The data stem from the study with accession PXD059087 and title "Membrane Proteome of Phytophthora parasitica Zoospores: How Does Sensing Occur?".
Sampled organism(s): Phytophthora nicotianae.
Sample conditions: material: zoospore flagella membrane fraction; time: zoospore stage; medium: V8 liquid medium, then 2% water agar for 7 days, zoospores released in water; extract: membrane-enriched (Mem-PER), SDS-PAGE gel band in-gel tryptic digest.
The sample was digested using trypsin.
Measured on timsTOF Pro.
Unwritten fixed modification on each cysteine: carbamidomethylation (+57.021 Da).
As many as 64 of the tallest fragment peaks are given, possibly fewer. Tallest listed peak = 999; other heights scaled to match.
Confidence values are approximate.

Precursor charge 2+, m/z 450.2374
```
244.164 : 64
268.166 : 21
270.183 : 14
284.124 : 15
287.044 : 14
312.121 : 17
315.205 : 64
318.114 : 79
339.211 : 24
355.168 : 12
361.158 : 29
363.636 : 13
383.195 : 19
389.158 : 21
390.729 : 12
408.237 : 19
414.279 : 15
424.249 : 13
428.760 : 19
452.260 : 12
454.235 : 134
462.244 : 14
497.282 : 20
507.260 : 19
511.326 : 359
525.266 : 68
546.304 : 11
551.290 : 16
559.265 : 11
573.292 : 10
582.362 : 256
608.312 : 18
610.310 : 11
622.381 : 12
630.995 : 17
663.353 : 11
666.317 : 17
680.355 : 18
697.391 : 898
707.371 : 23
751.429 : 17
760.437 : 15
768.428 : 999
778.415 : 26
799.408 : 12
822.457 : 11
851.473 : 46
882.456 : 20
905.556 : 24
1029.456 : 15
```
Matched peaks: 244.16 y(2) +PK, 315.21 y(3) +A, 414.28 y(4) +V, 511.33 y(5) +P, 582.36 y(6) +A, 697.39 y(7) +N(deam), 768.43 y(8) +A, 318.11 b(3) +MAN(deam), 680.36 y(7)-NH3, 268.17 int(APV), 284.12 int(N(deam)AP), 383.20 int(N(deam)APV)
Ranking:
1. MAN(deam)APVAPK (very high)
Chemical formula: C39H66N10O12S
Calculated mass: 898.4582 Da
Matched intensity: 77%
Bonds covered: 7 of 8
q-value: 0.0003
Residues whose order the peaks leave open: P8-K9